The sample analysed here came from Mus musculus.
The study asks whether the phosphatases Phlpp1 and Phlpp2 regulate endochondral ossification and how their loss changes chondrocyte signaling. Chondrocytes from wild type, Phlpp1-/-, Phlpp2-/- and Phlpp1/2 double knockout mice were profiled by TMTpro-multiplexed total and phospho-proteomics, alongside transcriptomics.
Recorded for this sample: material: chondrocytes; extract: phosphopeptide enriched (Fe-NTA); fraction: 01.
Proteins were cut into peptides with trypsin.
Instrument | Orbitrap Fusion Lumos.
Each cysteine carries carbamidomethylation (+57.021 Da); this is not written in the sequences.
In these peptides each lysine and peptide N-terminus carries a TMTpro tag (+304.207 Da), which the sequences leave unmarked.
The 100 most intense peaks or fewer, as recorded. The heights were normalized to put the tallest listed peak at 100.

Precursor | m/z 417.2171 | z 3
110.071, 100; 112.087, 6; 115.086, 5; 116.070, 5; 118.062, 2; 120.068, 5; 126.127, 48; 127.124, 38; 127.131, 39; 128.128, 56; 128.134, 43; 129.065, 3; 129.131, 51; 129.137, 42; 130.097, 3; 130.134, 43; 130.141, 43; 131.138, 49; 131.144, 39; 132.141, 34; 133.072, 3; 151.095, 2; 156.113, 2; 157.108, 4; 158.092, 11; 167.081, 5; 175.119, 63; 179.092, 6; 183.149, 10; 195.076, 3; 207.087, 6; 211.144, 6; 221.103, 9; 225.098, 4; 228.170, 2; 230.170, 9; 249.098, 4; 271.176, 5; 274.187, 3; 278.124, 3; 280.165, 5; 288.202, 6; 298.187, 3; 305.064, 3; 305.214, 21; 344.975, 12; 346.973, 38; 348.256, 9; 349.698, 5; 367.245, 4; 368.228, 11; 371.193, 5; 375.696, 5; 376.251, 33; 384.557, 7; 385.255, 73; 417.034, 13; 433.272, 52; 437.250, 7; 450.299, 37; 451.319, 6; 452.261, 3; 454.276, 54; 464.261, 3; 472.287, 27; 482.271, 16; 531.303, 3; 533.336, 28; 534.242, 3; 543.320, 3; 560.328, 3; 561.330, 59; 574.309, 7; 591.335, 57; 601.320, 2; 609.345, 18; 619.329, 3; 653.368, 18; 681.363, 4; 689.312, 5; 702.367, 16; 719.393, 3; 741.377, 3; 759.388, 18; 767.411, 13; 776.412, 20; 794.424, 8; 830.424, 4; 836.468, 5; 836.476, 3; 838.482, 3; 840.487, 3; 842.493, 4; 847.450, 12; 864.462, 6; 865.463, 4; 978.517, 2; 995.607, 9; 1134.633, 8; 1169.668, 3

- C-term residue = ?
  Arginine, symbol R.

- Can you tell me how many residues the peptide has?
  Residue count: 8.

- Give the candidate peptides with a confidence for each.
  AGQHS(ph)PLR (confidence 99%)

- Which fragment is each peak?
  110.071 [Imm-H] | 112.087 [Imm-R-NH3] | 126.127 [reporter ion] | 127.124 [reporter ion] | 127.131 [reporter ion] | 128.128 [reporter ion] | 128.134 [reporter ion] | 129.131 [reporter ion] | 129.137 [reporter ion] | 130.134 [reporter ion] | 130.141 [reporter ion] | 131.138 [reporter ion] | 131.144 [reporter ion] | 132.141 [reporter ion] | 157.108 [y1-H2O] | 158.092 [y1-NH3] | 175.119 [y1] | 183.149 [int PL-CO] | 211.144 [int PL] | 271.176 [y2-NH3] | 288.202 [y2] | 305.064 [int HS(ph)] | 305.214 [tag ion] | 348.256 [a1] | 349.698 [b4²⁺] | 367.245 [y3-H2O] | 368.228 [y3-NH3] | 376.251 [b1] | 384.557 [prec-H3PO4³⁺] | 385.255 [y3] | 433.272 [b2] | 454.276 [y4-H3PO4] | 533.336 [a3] | 534.242 [y4-H2O] | 543.320 [b3-H2O] | 561.330 [b3] | 591.335 [y5-H3PO4] | 681.363 [b4-NH3] | 689.312 [y5] | 719.393 [y6-H3PO4] | 767.411 [b5-H3PO4] | 776.412 [y7-H3PO4] | 864.462 [b6-H3PO4] | 865.463 [b6-H3PO4 13C]